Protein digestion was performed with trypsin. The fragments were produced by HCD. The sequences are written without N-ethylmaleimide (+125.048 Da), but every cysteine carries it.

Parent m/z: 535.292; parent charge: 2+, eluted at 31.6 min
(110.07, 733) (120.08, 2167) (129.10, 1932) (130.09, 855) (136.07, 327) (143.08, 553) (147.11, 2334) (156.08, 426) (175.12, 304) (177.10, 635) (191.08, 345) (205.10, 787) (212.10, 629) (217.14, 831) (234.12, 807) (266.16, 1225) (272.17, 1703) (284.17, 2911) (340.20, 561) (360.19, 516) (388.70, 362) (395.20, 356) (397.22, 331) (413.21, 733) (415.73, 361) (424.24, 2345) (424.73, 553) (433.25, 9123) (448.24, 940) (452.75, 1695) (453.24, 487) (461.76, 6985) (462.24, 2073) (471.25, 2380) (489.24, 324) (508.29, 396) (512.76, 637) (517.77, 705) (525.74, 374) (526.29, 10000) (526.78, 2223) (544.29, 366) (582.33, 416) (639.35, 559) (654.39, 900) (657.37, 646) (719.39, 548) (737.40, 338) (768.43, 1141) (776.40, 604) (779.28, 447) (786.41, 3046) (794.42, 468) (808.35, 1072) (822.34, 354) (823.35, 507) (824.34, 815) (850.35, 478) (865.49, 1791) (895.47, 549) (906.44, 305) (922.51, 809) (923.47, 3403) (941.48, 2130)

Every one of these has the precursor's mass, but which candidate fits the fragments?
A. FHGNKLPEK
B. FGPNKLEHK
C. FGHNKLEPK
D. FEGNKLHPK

Result: B, FGPNKLEHK. Compare the matched b and y ions: 6 for A, 16 for B, 8 for C and 5 for D.

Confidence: firm
Labelled peaks:
* 526.29 = y4
* 433.25 = y7(2+)
* 461.76 = y8(2+)
* 923.47 = b8
* 786.41 = b7
* 284.17 = y2
* 424.24 = y7-H2O(2+)
* 147.11 = y1
* 526.78 = prec-NH3(2+)
* 120.08 = imm F
* 462.24 = b8(2+)
* 129.10 = y1-H2O
* 865.49 = y7
* 452.75 = y8-H2O(2+)
* 266.16 = y2-H2O
* 768.43 = y6
* 654.39 = y5
* 130.09 = y1-NH3
* 922.51 = y8
* 205.10 = b2
* 413.21 = y3
* 110.07 = imm H
* 657.37 = b6
* 177.10 = a2
* 212.10 = internal PN
* 340.20 = internal PNK
* 639.35 = b6-H2O
* 424.73 = y7-NH3(2+)
* 895.47 = a8
* 453.24 = b8-H2O(2+)
* 508.29 = y4-H2O
* 544.29 = b5
* 395.20 = y3-H2O
* 397.22 = internal GPNK
* 906.44 = b8-NH3